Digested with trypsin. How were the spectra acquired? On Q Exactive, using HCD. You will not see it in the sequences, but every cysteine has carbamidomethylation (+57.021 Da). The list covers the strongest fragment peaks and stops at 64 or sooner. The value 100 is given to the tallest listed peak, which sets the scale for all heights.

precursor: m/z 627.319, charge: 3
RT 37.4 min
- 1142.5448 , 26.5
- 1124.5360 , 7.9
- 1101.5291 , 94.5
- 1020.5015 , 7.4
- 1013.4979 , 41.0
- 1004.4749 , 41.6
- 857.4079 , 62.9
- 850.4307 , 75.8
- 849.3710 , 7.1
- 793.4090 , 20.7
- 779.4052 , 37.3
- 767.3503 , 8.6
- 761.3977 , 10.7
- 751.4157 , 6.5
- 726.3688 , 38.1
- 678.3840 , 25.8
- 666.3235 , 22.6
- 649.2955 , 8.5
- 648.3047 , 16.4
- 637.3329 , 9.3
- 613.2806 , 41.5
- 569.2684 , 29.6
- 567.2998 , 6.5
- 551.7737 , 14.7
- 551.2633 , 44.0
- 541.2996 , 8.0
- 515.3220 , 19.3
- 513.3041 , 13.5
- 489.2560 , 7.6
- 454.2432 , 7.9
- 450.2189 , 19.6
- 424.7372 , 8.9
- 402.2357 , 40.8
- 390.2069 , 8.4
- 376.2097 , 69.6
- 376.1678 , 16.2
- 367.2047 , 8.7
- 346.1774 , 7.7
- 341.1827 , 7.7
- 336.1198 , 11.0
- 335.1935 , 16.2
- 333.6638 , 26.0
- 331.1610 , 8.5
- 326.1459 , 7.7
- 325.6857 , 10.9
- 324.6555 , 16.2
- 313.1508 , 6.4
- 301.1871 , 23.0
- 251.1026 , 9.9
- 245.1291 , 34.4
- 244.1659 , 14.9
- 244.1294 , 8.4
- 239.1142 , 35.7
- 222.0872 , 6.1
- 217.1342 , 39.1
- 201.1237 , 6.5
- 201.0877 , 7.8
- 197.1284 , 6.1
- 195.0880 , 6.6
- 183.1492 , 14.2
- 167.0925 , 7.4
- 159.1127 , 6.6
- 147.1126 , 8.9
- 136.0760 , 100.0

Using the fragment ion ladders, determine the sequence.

The neutral mass calculated from the precursor m/z 627.319 and charge 3+ is 1878.935 Da.

y series (read from the C-terminus; start 19.018, water plus a proton):
y1 147.1126: +128.0948 = K
y3 335.1935: +188.0809 = a gap that fits G + M, or S + T (order open)
y4 450.2189: +115.0254 = D
y5 613.2806: +163.0617 = Y
y6 726.3688: +113.0882 = L/I
y7 857.4079: +131.0391 = M
y8 1004.4749: +147.0670 = F
y9 1101.5291: +97.0542 = P
Final y -> MH+: 778.41 = a stretch of undetermined residues

b fragments, read from the N-terminus, starting with one proton (1.007):
b2 239.1142: +238.1069 = a gap that fits H + T (order open)
b3 326.1459: +87.0317 = S
b4 454.2432: +128.0973 = K
b5 569.2684: +115.0252 = D
b6 666.3235: +97.0551 = P
b7 779.4052: +113.0817 = L/I

The steps fix <gap 238.1069>SKDPLPFMLYD<gap 188.0809>K, where a mass stands for residues that they leave open. L is written for L/I.

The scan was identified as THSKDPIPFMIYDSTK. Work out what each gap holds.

Gap 238.1069 -> TH (238.107)
Gap 188.0809 -> ST (188.080)
Calculated mass 1878.919 Da; observed 1878.935 Da.

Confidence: very likely
Ions assigned: 136.0760 [immonium Y]; 147.1126 [y1]; 217.1342 [int(PF-28)]; 239.1142 [b2]; 244.1294 [int(KD)]; 245.1291 [int(PF)]; 313.1508 [int(SKD-18)]; 324.6555 [b6-18(2+)]; 326.1459 [b3]; 331.1610 [int(SKD)]; 333.6638 [b6(2+)]; 335.1935 [y3]; 341.1827 [int(KDP)]; 376.1678 [int(PFM)]; 390.2069 [b7(2+)]; 450.2189 [y4]; 454.2432 [b4]; 489.2560 [int(IPFM)]; 551.2633 [y9(2+)]; 569.2684 [b5]; 613.2806 [y5]; 648.3047 [b6-18]; 649.2955 [b6-17]; 666.3235 [b6]; 726.3688 [y6]; 751.4157 [a7]; 761.3977 [b7-18]; 779.4052 [b7]; 857.4079 [y7]; 1004.4749 [y8]; 1101.5291 [y9]